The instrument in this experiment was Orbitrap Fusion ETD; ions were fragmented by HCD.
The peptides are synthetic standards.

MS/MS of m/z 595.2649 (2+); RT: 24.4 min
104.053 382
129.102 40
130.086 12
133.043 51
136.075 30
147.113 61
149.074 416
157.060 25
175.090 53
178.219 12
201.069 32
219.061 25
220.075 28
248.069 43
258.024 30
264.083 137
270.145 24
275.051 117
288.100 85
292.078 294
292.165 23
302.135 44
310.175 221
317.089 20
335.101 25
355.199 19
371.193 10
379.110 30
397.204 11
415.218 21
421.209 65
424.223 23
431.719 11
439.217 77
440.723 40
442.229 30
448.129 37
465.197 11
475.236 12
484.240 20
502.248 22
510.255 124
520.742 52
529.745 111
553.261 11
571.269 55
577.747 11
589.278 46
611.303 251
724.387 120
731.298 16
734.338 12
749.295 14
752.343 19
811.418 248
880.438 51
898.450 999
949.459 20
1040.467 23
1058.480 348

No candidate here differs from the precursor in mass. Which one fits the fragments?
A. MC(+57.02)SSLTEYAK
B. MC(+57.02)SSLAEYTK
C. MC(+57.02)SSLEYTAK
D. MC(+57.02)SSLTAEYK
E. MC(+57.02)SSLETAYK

Select D (MC(+57.02)SSLTAEYK). Counting the matched b and y ions gives 10 for A, 9 for B, 9 for C, 12 for D and 10 for E.

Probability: 0.99
Peak labels:
  104.053 immonium M
  129.102 y1-H2O
  130.086 y1-NH3
  133.043 immonium C(cam)
  136.075 immonium Y
  147.113 y1
  220.075 internal C(+57.02)S-CO
  248.069 internal C(+57.02)S
  264.083 a2
  292.078 b2
  292.165 y2-H2O
  302.135 internal TAE
  310.175 y2
  317.089 internal C(+57.02)SS-H2O
  335.101 internal C(+57.02)SS
  379.110 b3
  397.204 y7-H2O++
  415.218 internal LTAE
  421.209 y3-H2O
  439.217 y3
  440.723 y8-H2O++
  448.129 b4-H2O
  465.197 internal TAEY
  510.255 y4
  520.742 y9-H2O++
  529.745 y9++
  611.303 y5
  724.387 y6
  811.418 y7
  880.438 y8-H2O
  898.450 y8
  1040.467 y9-H2O
  1058.480 y9